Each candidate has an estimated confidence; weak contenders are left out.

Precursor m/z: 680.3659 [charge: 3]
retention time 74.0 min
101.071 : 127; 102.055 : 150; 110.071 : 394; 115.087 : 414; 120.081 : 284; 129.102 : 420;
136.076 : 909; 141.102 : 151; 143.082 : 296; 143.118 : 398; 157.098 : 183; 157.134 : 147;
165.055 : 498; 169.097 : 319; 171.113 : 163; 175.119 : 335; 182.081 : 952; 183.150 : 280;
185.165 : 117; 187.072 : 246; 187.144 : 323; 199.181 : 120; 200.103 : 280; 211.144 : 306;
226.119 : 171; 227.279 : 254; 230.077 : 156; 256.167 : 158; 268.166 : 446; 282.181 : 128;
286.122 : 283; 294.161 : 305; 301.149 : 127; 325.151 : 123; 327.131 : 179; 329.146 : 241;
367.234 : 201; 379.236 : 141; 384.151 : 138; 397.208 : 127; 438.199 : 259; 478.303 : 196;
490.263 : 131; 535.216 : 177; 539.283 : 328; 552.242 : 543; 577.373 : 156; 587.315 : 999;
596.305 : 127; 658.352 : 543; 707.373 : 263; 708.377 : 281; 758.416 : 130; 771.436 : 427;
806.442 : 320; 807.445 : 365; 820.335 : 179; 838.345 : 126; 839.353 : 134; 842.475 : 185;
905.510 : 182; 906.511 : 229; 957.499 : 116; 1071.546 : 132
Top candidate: TLNELNGLLNDALAPVSER
Match confidence: high
Mods: none | Precursor error: +3.1 ppm | Explained intensity: 21% | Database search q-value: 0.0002 | Measured neutral mass: 2038.076 Da
Fragment annotation:
102.055 → imm. E
175.119 → y1
187.144 → a2
294.161 → y5++
490.263 → y4
587.315 → y5
658.352 → y6
771.436 → y7
842.475 → y8
957.499 → y9
1071.546 → y10

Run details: The digesting enzyme was trypsin. Fragmentation was carried out by HCD.